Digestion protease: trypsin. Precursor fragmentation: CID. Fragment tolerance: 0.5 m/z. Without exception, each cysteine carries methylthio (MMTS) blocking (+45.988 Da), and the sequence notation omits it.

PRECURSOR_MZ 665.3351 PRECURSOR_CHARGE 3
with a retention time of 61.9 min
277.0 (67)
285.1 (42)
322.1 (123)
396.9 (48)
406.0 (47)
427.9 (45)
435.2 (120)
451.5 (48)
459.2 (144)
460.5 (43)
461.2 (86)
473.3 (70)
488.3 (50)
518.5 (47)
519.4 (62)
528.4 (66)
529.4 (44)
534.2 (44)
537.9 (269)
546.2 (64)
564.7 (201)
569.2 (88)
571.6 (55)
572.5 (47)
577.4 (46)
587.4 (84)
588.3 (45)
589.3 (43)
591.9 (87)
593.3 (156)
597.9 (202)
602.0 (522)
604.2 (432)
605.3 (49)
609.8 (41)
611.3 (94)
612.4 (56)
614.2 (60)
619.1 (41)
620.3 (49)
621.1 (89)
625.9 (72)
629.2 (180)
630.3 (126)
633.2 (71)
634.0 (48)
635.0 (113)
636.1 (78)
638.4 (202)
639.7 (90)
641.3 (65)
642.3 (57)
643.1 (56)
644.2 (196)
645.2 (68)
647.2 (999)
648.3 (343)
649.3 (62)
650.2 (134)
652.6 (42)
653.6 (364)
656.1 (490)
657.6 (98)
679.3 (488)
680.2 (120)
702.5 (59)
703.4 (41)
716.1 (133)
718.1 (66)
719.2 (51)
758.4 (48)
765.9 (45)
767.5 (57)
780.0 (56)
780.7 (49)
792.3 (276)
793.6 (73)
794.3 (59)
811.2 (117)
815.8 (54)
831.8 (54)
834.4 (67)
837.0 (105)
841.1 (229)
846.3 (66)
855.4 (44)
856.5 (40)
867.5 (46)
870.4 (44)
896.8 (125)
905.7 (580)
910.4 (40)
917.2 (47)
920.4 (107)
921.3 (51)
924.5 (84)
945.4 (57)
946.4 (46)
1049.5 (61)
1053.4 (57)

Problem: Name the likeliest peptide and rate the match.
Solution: AIEM[+15.9949]EQKVEQLDEIFR
Chance of being right: 0.99
Could also be: none

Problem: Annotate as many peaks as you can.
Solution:
  322.1 y2+
  435.2 y3+
  461.2 b4+
  537.9 b9++
  546.2 y4-H2O+
  593.3 b10-NH3++ or b10-H2O++
  602.0 b10++
  604.2 y14+++
  679.3 y5+
  680.2 y5+ isotope
  716.1 b12++
  792.3 y6+
  837.0 b14++
  841.1 y13++
  846.3 b7+
  905.7 y14++
  910.4 b15++
  920.4 y7+
  921.3 y7+ isotope
  945.4 b8+
  1049.5 y8+

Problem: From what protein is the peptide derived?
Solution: Vitellogenin-3 (vit-3, Q9N4J2, Caenorhabditis elegans), residues 323 to 338.